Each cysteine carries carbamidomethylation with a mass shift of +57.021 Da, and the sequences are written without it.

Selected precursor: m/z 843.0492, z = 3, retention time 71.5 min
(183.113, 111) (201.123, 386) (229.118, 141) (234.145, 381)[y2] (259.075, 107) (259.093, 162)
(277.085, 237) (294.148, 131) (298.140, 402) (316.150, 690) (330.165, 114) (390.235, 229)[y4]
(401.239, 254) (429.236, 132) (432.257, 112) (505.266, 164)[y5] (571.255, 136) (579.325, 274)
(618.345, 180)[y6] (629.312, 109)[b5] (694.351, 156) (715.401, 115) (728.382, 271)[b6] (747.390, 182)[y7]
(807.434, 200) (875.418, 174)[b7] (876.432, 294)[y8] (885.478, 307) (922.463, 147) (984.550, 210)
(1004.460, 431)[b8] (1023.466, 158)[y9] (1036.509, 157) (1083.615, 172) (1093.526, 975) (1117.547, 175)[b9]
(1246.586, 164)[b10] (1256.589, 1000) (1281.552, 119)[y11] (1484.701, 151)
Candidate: KLEEEVM[Oxidation]ELEEEM[Oxidation]EELDGVSK (99%)
Formula: C104H171N23O45S2; Calculated monoisotopic mass: 2526.1241 Da; Mass error: +0.7 ppm; Share of listed intensity explained: 30%; Bond coverage: 13 of 20; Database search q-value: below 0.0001; Source protein: Cortexillin II, putative (EHI_103430, C4LVI7); Organism: Entamoeba histolytica; Neutral mass: 2526.126 Da; Order not fixed by the main ion series: K1-E5, G18-V19, S20-K21
Probably mixed in: VTDIYGNDLDFSLGR, charge 2, m/z 842.91; its peaks: b2 (201.123), b3 (316.150), b4 (429.236), y4 (432.257), y5 (579.325), y6 (694.351), y7 (807.434), y8 (922.463), y9 (1036.509), y10 (1093.526), y11 (1256.589), y13 (1484.701)

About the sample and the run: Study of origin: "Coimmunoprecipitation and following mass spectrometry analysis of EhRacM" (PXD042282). The analysed material came from Entamoeba histolytica HM-1:IMSS. The sample: strain: HM-1:IMSS; material: trophozoites; genotype: HA-EhRacM overexpression; treatment: DSP crosslinking; medium: BIS medium; extract: anti-HA co-immunoprecipitation eluate. The sample was digested using trypsin. Instrument used: Orbitrap Fusion Lumos.